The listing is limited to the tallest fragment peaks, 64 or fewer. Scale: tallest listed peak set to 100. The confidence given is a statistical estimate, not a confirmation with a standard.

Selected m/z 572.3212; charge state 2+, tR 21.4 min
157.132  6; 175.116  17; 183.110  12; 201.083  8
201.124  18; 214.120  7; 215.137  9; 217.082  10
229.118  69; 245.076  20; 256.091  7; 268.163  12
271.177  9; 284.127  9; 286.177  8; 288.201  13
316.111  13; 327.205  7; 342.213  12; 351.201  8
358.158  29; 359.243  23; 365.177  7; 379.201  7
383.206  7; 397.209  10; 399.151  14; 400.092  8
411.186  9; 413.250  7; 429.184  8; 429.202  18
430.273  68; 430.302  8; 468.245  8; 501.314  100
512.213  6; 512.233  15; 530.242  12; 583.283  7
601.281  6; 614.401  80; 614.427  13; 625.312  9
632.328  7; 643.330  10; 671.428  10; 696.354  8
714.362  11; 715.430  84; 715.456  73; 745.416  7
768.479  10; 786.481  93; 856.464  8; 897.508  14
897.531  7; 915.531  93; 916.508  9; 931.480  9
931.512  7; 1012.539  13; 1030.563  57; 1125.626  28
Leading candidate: LDEATLAAALR (very strong)
Formula: C49H86N14O17
Theoretical neutral mass: 1142.6295 Da
Error: -1.5 ppm
Share of listed intensity explained: 74%
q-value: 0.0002
Neutral mass: 1142.628 Da
Order not fixed by the main ion series: none
Assigned peaks: 175.116 is y1, 201.124 is a2, 214.120 is int AAA, 215.137 is int TL, 217.082 is int DE-CO, 229.118 is b2, 245.076 is int DE, 268.163 is int ATL-H2O, 271.177 is y2-NH3, 286.177 is int ATL, 288.201 is y2, 316.111 is int DEA, 327.205 is int LAAA, 342.213 is y3-NH3, 358.158 is b3, 359.243 is y3, 411.186 is b4-H2O, 413.250 is y4-NH3, 429.202 is b4, 430.273 is y4, 501.314 is y5, 512.233 is b5-H2O, 530.242 is b5, 614.401 is y6, 625.312 is b6-H2O, 643.330 is b6, 696.354 is b7-H2O, 714.362 is b7, 715.456 is y7, 768.479 is y8-H2O, 786.481 is y8, 897.508 is y9-H2O, 915.531 is y9, 1012.539 is y10-H2O, 1030.563 is y10

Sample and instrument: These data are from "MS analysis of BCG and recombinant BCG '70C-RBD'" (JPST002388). Conditions of this sample: organism: Mycobacterium bovis BCG; medium: Sauton medium; extract: SDS-PAGE gel band, in-gel trypsin digest. enzyme=trypsin. Instrument for these spectra: TripleTOF 5600.